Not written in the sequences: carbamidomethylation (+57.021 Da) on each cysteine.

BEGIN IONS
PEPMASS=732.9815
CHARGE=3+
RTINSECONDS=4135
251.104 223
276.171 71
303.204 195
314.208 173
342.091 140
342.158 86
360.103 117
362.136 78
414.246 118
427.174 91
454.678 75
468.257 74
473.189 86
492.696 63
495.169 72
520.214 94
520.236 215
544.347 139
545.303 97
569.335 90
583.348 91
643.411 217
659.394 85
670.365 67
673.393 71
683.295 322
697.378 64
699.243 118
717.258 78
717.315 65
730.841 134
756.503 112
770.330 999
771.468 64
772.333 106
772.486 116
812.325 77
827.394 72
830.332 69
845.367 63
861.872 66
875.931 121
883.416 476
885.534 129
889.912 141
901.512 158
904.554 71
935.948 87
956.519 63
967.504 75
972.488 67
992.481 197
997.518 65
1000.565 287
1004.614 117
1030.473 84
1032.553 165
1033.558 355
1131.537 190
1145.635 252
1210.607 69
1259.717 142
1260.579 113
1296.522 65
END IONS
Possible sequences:
- DYTANEGWETFLSYEDTR (good)
Modifications: none
Precursor mass error: -2.6 ppm
Share of listed intensity explained: 34%
Bond coverage: 8 of 17
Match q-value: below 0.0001
Stretches of unproven order: D1-W8, E15-D16, T17-R18
Peak annotations: 276.171: y2 | 520.236: y4 | 683.295: y5 | 342.158: y5^2+ | 770.330: y6 | 883.416: y7 | 1030.473: y8 | 1131.537: y9 | 1260.579: y10 | 362.136: b3-H2O | 1296.522: b11-H2O | 251.104: a2 | 495.169: int(SYED)

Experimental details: The biological source of the sample is Arabidopsis thaliana. Experimental condition: extract: IgG bead affinity purification, in-gel tryptic digest. Peptides were generated by digestion with trypsin. Run on maXis.